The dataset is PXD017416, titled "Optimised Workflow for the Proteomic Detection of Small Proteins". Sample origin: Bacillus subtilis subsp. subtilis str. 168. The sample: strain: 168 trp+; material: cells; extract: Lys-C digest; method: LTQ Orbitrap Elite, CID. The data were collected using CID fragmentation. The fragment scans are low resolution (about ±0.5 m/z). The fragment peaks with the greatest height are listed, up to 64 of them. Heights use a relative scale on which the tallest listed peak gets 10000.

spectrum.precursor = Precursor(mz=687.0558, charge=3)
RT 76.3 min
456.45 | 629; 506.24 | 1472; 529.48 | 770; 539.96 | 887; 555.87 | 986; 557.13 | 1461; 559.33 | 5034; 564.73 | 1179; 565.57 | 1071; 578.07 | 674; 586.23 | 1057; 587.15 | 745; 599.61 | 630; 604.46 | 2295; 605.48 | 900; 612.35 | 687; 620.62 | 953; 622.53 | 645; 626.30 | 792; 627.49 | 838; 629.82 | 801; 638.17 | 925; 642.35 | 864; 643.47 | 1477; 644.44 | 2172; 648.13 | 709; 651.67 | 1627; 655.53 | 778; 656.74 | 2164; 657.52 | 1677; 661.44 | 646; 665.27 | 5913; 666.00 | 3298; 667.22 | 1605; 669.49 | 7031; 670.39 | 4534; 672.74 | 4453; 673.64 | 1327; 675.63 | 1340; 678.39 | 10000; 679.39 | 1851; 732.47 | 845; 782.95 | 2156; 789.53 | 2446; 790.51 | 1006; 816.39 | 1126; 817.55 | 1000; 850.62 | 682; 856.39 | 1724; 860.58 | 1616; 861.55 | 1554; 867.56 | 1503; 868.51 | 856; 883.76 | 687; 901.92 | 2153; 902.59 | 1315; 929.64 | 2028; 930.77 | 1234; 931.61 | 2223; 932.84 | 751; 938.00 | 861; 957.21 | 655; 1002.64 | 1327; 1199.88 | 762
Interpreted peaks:
ion	m/z
y7	789.53
y5	604.46
y9	931.61
y17²⁺	901.92
b8	929.64
y8	860.58
y10	1002.64
b8+i	930.77
y7+i	790.51
b10-H2O²⁺	555.87
y5+i	605.48
y6	732.47
b13-H2O²⁺	655.53
b9²⁺	529.48
b11	1199.88
b17²⁺	883.76
b18²⁺	957.21
y12²⁺	622.53
Proposed sequence: TRIINSMLQAAAGKPVNFK - 0.99
Elemental formula: C91H155N27O25S; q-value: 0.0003; Source protein: Global transcriptional regulator CodY (codY, P39779); Taxon: Bacillus subtilis; Order taken from the database: T1-R2, I3-M7, P15-N17